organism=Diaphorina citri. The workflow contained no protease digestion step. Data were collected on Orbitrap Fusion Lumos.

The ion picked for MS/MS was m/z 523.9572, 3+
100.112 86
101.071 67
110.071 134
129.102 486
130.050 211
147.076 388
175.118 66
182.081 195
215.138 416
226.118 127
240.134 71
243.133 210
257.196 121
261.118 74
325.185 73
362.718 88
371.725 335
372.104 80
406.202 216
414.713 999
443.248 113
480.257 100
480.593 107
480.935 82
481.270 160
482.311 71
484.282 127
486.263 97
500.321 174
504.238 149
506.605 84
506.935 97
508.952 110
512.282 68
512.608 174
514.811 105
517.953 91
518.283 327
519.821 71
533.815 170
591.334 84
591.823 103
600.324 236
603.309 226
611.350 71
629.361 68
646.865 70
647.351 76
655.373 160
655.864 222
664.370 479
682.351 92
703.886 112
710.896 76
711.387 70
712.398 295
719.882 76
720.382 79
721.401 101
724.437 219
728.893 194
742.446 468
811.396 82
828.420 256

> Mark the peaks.
| m/z | ion |
|---|---|
| 147.076 | y1 |
| 261.118 | y2 |
| 504.238 | y4 |
| 603.309 | y5 |
| 828.420 | y7 |
| 414.713 | y7++ |
| 600.324 | y10++ |
| 664.370 | y11++ |
| 443.248 | y11+++ |
| 728.893 | y12++ |
| 486.263 | y12+++ |
| 243.133 | b2 |
| 742.446 | b6 |
| 371.725 | b6++ |
| 484.282 | b8++ |
| 533.815 | b9++ |
| 655.373 | b11++ |
| 712.398 | b12++ |
| 130.050 | y1-NH3 |
| 811.396 | y7-NH3 |
| 406.202 | y7-NH3++ |
| 655.864 | y11-NH3++ |
| 719.882 | y12-H2O++ |
| 720.382 | y12-NH3++ |
| 724.437 | b6-H2O |
| 362.718 | b6-H2O++ |
| 646.865 | b11-NH3++ |
| 703.886 | b12-NH3++ |
| 215.138 | a2 |
| 517.953 | precursor-H2O+++ |
| 518.283 | precursor-NH3+++ |
| 226.118 | internal PQ |
| 257.196 | internal KK |
| 325.185 | internal PQV |
| 500.321 | internal KKKD |
| 682.351 | internal PQVKDN |
| 101.071 | immonium Q |

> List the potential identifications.
LEKKKDPQVKDNQ
Probability correct: 99%